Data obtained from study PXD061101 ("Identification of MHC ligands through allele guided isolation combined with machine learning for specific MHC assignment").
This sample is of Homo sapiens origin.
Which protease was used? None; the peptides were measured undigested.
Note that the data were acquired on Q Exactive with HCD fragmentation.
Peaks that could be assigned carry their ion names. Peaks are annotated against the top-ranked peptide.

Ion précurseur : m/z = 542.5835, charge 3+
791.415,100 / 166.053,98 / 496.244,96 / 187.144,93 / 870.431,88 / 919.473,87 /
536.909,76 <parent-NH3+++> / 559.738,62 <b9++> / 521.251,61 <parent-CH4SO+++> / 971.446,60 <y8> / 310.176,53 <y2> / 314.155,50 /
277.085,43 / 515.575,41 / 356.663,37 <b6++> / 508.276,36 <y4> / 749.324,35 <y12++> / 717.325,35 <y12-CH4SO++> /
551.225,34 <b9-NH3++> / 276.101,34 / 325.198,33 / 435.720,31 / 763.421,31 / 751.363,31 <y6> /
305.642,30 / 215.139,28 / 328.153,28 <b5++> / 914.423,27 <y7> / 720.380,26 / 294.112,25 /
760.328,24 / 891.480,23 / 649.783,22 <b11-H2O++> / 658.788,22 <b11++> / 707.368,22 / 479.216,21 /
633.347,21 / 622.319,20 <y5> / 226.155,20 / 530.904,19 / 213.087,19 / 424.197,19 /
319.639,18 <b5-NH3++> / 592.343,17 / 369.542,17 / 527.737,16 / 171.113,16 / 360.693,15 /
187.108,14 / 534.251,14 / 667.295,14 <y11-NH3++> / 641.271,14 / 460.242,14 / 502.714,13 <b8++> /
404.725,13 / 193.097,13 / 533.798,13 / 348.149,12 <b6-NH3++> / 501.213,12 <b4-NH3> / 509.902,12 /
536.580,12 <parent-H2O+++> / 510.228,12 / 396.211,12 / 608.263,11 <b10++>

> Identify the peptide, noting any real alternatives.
{"KM[Oxidation]QNHGYENPTYK": "99%"}

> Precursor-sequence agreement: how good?
We calculate m/z 542.5841, so the error is -1.1 ppm.